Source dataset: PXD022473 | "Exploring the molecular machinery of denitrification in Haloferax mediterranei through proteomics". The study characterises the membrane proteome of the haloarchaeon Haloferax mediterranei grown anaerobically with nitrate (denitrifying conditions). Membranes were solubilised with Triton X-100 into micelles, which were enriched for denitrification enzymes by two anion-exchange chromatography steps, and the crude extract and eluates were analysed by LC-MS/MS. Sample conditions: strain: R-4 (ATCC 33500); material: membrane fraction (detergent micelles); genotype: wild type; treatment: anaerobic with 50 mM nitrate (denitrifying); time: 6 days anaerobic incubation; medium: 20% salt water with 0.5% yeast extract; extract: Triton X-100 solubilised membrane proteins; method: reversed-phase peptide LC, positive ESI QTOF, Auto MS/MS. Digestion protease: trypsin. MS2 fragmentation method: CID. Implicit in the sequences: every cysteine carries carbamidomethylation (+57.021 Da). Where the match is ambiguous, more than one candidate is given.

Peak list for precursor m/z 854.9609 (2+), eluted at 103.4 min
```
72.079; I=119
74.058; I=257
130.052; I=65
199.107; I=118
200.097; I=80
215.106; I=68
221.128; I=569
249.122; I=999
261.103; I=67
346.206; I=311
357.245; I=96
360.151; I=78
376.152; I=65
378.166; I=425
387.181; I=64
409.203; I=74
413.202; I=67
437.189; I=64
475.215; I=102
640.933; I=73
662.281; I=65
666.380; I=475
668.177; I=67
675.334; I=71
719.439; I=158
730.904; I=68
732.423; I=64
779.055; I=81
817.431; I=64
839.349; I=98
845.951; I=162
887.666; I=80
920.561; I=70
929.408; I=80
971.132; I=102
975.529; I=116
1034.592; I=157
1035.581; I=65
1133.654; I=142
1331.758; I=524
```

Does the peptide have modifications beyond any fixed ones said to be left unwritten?
No, none to report.

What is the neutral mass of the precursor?
The neutral mass is 1707.907 Da, from (m/z − 1.00728) × 2.

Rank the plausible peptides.
TFEPTVDSLFLLAQK
Reliability: 0.99
Runners-up: none in contention

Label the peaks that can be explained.
72.079: V immonium
74.058: T immonium
199.107: int. PT
221.128: a2
249.122: b2
346.206: y3
360.151: b3-H2O
378.166: b3
413.202: int. PTVD
475.215: b4
666.380: y12^2
675.334: b6
719.439: y6
730.904: y13^2
845.951: parent-H2O^2
1034.592: y9
1133.654: y10
1331.758: y12